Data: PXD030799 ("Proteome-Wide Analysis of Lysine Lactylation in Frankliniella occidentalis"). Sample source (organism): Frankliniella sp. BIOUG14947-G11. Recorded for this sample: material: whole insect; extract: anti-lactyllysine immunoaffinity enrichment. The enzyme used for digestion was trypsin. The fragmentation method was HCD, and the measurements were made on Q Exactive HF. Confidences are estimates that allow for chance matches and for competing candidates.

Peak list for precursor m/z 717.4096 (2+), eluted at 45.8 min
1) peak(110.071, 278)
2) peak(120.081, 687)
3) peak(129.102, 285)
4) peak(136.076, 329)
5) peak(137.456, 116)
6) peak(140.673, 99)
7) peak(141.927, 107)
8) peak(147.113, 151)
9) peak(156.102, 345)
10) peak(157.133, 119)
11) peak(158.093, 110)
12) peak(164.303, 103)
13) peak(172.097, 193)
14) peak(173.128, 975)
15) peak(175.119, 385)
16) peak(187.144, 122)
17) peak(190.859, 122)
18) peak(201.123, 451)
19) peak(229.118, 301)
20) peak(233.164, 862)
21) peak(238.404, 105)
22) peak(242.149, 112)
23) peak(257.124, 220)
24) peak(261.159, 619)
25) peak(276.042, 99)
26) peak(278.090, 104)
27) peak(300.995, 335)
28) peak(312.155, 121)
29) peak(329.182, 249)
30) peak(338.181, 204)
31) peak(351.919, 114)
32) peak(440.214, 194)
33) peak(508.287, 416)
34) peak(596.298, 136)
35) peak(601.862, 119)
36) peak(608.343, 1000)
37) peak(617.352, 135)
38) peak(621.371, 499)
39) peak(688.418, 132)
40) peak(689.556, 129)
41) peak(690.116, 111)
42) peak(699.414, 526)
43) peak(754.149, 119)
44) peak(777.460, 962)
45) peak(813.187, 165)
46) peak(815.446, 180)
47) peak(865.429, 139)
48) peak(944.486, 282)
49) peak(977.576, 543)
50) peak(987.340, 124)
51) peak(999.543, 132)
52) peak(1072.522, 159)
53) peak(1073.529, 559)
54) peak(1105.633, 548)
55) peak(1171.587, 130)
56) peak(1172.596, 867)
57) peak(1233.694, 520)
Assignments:
- y1 +R, 175.119
- y2 +Y, 338.181
- y4 +GL, 508.287
- y5 +L, 621.371
- y7 +GV, 777.460
- y8 +K(lac), 977.576
- y9 +Q, 1105.633
- y10 +Q, 1233.694
- y10 2+, 617.352
- b2 +TV, 201.123
- b3 +Q, 329.182
- y1-NH3, 158.093
- b3-NH3, 312.155
- b4-NH3, 440.214
- a2, 173.128
- Imm-Y, 136.076
Possible peptides:
1. TVQQK(lac)GVLGLYR: 0.90
Modifications: lactylation on K5
Precursor error: +0.6 ppm
Backbone bonds with an ion: 8 of 11
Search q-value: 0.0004
Residues the ladder does not order: T1-V2, G6-V7, G9-L10